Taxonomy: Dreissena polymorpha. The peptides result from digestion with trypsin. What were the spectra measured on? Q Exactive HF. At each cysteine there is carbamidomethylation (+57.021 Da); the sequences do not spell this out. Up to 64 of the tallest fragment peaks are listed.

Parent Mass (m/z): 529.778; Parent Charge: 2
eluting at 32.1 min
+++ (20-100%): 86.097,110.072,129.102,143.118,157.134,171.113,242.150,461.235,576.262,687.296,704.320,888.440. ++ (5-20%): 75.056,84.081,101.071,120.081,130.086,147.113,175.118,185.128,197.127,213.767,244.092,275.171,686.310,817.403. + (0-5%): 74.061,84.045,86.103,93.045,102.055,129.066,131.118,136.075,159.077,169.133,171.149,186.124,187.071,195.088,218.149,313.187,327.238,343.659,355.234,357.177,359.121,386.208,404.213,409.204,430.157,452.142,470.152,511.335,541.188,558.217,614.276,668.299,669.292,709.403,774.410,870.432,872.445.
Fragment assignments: 84.045 -> Imm-E-H2O; 84.081 -> Imm-K-NH3; 86.097 -> Imm-L/I; 101.071 -> Imm-Q; 102.055 -> Imm-E; 129.066 -> int(GA); 129.102 -> y1-H2O; 130.086 -> y1-NH3; 143.118 -> a2; 147.113 -> y1; 157.134 -> int(IA-CO); 159.077 -> int(GE-CO); 171.113 -> b2; 185.128 -> int(IA); 187.071 -> int(GE); 218.149 -> y2; 242.150 -> b3; 244.092 -> int(QD); 275.171 -> y3; 313.187 -> int(ALQ); 327.238 -> a4; 343.659 -> y7-H2O^2+; 355.234 -> b4; 357.177 -> int(LQD); 359.121 -> int(DGEG); 404.213 -> y4; 409.204 -> y8^2+; 430.157 -> int(QDGE); 461.235 -> y5; 576.262 -> y6; 686.310 -> y7-H2O; 687.296 -> y7-NH3; 704.320 -> y7; 817.403 -> y8; 870.432 -> y9-H2O; 888.440 -> y9
Potential peptides: {"GIALQDGEGAK": 0.99}
Chemical formula: C44H75N13O17
Calculated mass: 1057.5404 Da
Explained intensity: 85%
Source protein: Profilin (DPMN_048050, A0A9D4I3M4)
Residues: 40-50
Species: Dreissena polymorpha
Neutral mass: 1057.541 Da
Peptide ends: one end was not made by the enzyme
Residues whose order the peaks leave open: G1-I2